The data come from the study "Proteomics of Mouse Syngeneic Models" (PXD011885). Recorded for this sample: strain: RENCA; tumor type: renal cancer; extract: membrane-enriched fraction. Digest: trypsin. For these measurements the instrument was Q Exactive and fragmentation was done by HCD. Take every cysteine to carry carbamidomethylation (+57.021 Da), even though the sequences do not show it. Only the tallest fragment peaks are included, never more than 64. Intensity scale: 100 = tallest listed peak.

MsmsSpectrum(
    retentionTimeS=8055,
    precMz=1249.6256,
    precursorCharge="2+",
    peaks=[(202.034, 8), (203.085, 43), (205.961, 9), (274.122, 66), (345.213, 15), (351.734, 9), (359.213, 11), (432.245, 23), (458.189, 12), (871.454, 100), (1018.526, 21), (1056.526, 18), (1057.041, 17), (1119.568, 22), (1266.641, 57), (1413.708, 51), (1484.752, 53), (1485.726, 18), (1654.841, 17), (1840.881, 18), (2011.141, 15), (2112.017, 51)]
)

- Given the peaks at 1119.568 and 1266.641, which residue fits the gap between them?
  The observed gap, 147.073, agrees with the residue mass of phenylalanine (F), 147.068.

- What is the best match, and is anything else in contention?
  AMALPSSGEGLAFFTFPNIDSPTK
How sure: very strong, 99%

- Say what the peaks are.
  y3	345.213
y4	432.245
y8	871.454
y9	1018.526
y10	1119.568
y11	1266.641
y12	1413.708
y13	1484.752
y15	1654.841
y20	2112.017
y20++	1056.526
b2	203.085
b3	274.122
int. PSSGE	458.189

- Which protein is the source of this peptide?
  Heme oxygenase 1 (Hmox1, P14901), residues 154 to 177.